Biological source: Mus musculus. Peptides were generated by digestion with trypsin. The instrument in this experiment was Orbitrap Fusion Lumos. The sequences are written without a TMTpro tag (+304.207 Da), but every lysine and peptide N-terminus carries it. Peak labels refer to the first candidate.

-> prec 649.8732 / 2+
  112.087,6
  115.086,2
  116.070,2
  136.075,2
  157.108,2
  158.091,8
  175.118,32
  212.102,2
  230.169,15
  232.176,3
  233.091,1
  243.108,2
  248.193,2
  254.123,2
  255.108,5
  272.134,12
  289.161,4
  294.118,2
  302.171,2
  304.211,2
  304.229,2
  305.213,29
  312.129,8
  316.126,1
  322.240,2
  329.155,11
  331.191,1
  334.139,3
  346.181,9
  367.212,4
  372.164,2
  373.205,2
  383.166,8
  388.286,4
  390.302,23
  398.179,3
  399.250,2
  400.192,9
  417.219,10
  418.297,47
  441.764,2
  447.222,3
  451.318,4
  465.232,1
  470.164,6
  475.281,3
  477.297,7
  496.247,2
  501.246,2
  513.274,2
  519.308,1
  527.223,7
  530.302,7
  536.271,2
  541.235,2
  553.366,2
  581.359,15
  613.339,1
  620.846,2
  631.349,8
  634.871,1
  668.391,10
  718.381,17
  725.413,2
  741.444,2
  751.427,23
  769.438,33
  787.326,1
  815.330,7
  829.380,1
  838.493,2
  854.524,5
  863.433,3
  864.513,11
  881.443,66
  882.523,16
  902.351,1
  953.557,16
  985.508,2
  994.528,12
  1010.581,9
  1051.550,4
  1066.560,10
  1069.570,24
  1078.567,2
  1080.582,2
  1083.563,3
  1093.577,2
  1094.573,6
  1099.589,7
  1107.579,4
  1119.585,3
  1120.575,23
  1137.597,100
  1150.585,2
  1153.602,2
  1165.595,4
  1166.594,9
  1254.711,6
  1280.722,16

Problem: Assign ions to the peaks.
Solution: 175.118 is y1 | 289.161 is y2 | 346.181 is y3 | 417.219 is y4 | 530.302 is y5 | 631.349 is y6 | 718.381 is y7 | 881.443 is y8 | 418.297 is b1 | 581.359 is b2 | 668.391 is b3 | 769.438 is b4 | 882.523 is b5 | 953.557 is b6 | 1010.581 is b7 | 157.108 is y1-H2O | 158.091 is y1-NH3 | 272.134 is y2-NH3 | 329.155 is y3-NH3 | 400.192 is y4-NH3 | 513.274 is y5-NH3 | 613.339 is y6-H2O | 863.433 is y8-H2O | 751.427 is b4-H2O | 864.513 is b5-H2O | 390.302 is a1 | 553.366 is a2 | 741.444 is a4 | 854.524 is a5 | 243.108 is int. AGN | 302.171 is int. STL | 373.205 is int. STLA | 465.232 is int. YSTL | 112.087 is immonium R-NH3 | 136.075 is immonium Y | 305.213 is intact tag

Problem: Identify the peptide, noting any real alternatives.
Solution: IYSTLAGNR
Confidence: 99%

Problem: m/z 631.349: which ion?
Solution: m/z 631.349 is assigned as y6, that is, the last 6 residues (TLAGNR), charge 1+.